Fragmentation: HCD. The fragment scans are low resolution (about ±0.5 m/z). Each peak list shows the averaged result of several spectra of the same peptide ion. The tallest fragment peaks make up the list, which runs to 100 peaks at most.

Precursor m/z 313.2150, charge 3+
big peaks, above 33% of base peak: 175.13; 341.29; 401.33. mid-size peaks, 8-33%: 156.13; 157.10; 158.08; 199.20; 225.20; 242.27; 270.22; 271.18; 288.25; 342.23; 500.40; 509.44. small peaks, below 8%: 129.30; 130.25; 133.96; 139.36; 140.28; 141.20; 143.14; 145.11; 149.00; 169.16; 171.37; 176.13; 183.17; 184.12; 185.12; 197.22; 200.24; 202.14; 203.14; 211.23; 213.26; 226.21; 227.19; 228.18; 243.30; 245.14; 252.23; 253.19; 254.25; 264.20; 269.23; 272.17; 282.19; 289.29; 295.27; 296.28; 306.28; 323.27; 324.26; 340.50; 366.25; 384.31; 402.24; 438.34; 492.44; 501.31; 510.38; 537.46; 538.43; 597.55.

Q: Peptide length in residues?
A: The peptide is 8 residues long.

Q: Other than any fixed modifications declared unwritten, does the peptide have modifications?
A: None to report.

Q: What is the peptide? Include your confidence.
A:
* RLAPVLIR, 99%

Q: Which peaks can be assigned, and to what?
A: 341.29 (b3) | 175.13 (y1) | 401.33 (y3) | 270.22 (b2) | 288.25 (y2) | 242.27 (a2) | 500.40 (y4) | 157.10 (y1-H2O) | 402.24 (y3 13C) | 253.19 (b2-NH3) | 537.46 (b5) | 324.26 (b3-NH3) | 323.27 (b3-H2O) | 269.23 (b5²⁺) | 384.31 (y3-NH3) | 438.34 (b4) | 501.31 (y4 13C) | 538.43 (b5 13C)

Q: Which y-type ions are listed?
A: y1, y2, y3 and y4.

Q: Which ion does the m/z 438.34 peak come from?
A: At m/z 438.34: b4, corresponding to the first 4 residues (RLAP), charge 1+.

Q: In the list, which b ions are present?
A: b2, b3, b4 and b5.